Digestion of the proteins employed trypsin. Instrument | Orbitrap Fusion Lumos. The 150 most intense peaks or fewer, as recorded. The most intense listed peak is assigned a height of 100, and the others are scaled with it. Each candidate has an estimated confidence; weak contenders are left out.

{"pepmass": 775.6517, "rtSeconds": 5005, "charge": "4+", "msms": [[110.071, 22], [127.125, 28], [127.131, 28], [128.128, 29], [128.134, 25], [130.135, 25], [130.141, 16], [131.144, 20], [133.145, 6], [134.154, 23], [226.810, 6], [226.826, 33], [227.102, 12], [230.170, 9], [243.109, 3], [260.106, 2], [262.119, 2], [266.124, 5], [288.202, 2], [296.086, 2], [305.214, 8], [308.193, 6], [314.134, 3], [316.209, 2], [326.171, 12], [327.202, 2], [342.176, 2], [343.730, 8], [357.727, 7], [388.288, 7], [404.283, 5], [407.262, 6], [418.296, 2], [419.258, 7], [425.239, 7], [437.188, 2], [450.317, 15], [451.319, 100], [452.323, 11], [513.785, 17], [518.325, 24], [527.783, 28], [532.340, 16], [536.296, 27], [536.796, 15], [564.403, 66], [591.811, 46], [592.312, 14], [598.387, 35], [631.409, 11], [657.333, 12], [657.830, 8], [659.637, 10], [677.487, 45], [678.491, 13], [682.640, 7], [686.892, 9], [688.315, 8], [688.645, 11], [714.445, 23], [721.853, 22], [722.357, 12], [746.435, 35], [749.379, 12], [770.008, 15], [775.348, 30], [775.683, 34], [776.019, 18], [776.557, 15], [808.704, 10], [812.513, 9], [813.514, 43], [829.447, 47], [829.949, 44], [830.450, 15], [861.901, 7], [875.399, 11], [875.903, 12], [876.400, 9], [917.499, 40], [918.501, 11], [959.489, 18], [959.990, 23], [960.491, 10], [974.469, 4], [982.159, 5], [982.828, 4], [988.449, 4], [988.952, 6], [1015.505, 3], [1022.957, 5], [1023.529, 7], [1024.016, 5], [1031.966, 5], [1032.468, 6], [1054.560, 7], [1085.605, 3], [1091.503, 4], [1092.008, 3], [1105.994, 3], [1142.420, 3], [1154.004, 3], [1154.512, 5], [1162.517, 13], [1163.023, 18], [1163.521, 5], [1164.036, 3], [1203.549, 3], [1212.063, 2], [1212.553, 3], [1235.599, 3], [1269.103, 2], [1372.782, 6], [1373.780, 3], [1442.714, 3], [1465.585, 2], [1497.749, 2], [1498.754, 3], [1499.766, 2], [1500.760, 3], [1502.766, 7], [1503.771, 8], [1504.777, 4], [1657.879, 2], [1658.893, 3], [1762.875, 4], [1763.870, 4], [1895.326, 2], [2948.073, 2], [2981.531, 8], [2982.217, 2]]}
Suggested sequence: [TMTpro]-NIVDGNHQMEPGMPESFNVLLK[TMTpro] plus a sodium ion in place of a proton (+21.982 Da), site not determined
Confidence: probable
Annotated peaks: y1 (451.319) | y2 (564.403) | y12++ (829.447) | b8++ (591.811) | y3 (677.487) | y12++ iso1 (829.949) | b6 (917.499) | b4 (746.435) | reporter (128.128) | reporter (127.125) | b7++ (527.783) | reporter (127.131) | reporter (130.135) | reporter (128.134) | reporter (134.154) | y14++ iso1 (959.990) | immonium H (110.071) | b10++ (721.853) | reporter (131.144) | b18++ iso1 (1163.023) | y14++ (959.489) | reporter (130.141) | b2 (532.340) | y12++ iso2 (830.450) | b8++ iso1 (592.312) | b18++ (1162.517) | y3 iso1 (678.491) | int. EP (227.102) | b9++ (657.333) | b10++ iso1 (722.357) | y1 iso1 (452.323) | b6 iso1 (918.501) | b3 (631.409) | y14++ iso2 (960.491) | y9++ (686.892) | b9++ iso1 (657.830) | tag ion (305.214) | b1 (419.258) | b7 (1054.560) | reporter (133.145) | y9 (1372.782) | b16++ iso1 (1032.468) | b15++ iso1 (988.952) | b18++ iso2 (1163.521) | b16++ (1031.966) | b16-H2O++ (1022.957) | b18-NH3++ iso1 (1154.512) | int. HQ (266.124) | b15++ (988.449) | b18-NH3++ (1154.004) | y9 iso1 (1373.780) | b19-NH3++ (1203.549) | y12 iso1 (1658.893) | int. GNHQ (437.188) | b19++ (1212.063) | y12 (1657.879) | int. NVL (327.202) | int. QM (260.106) | int. FN (262.119)